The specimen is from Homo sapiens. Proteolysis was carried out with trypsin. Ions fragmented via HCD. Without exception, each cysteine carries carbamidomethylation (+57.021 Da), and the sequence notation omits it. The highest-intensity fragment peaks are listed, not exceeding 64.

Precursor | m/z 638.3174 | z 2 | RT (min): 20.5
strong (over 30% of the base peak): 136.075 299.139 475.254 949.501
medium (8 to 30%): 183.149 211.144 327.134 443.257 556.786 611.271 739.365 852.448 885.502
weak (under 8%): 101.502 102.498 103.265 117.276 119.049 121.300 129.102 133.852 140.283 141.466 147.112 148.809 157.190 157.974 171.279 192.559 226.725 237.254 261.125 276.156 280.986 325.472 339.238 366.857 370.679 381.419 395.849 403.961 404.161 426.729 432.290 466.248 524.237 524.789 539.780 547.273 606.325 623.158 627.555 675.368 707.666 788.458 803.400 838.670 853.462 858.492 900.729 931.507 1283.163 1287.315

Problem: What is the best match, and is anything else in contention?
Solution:
1) YYPLKSM[Oxidation]TEK (99%)

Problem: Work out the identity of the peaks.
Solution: y1-H2O 129.10, imm(Y) 136.08, y1 147.11, int PL-CO 183.15, int PL 211.14, int YP 261.13, y2 276.16, a2 299.14, b2 327.13, int PLK 339.24, y7++ 426.73, y8-CH4SO++ 443.26, y8-H2O++ 466.25, y8++ 475.25, y4 524.24, y9-CH4SO++ 524.79, y5-CH4SO 547.27, y9++ 556.79, y5 611.27, y6-CH4SO 675.37, y6 739.37, y7 852.45, y8-CH4SO 885.50, y8 949.50